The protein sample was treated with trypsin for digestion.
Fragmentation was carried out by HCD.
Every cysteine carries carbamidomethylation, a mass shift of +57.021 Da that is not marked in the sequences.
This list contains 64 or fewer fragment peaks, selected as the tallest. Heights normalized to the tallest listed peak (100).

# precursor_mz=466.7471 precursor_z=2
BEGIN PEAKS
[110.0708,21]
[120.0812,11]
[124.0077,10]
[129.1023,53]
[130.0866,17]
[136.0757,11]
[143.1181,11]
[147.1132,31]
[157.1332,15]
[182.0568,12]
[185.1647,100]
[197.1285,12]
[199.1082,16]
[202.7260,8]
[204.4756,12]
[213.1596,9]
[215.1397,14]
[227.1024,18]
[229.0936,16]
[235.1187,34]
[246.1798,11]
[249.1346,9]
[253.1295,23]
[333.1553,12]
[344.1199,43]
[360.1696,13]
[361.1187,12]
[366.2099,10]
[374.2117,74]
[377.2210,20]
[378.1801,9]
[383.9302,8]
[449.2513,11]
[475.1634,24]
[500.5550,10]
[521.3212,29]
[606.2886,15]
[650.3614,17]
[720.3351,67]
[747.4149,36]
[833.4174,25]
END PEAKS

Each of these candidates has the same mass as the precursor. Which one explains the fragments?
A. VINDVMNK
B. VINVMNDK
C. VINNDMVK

VINNDMVK, option C.

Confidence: secure
Matched peaks: {"a2": 185.1647, "y6": 720.3351, "y1-H2O": 129.1023, "int. NND": 344.1199, "y1": 147.1132, "y7": 833.4174, "int. NNDM": 475.1634, "y3": 377.2210, "y1-NH3": 130.0866, "y5": 606.2886, "int. NDM": 361.1187, "y2": 246.1798, "b2": 213.1596}